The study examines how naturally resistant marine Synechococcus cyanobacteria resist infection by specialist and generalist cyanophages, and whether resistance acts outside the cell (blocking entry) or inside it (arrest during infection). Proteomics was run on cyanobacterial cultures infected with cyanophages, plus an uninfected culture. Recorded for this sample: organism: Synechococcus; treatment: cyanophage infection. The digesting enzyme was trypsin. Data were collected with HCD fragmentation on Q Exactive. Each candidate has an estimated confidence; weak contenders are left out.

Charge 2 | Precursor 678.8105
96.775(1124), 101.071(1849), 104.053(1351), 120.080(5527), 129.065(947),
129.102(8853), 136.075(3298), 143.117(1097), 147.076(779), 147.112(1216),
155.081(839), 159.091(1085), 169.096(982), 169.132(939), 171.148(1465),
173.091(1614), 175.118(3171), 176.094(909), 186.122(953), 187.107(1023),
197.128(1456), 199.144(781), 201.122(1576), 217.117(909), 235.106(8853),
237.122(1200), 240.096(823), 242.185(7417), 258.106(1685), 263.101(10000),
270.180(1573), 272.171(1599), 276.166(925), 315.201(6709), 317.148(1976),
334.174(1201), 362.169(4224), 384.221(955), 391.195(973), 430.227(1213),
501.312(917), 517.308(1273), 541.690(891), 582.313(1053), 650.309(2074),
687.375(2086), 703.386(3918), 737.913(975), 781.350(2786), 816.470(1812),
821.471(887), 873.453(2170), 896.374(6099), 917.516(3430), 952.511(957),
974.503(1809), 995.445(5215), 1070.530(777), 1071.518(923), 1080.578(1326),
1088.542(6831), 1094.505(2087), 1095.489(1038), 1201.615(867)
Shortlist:
  N[Deamidated]FVVDMGFDPSK 95%
Molecular formula: C61H89N13O20S; Monoisotopic mass: 1355.6068 Da; Error: -0.2 ppm; Cleavages seen: 6 of 11
Ions assigned: 147.11 (y1), 650.31 (y6), 781.35 (y7), 896.37 (y8), 995.45 (y9), 1094.51 (y10), 263.10 (b2), 362.17 (b3), 129.10 (y1-H2O), 217.12 (y2-NH3), 317.15 (y6-NH3²⁺), 235.11 (a2), 334.17 (a3), 104.05 (imm M), 120.08 (imm F)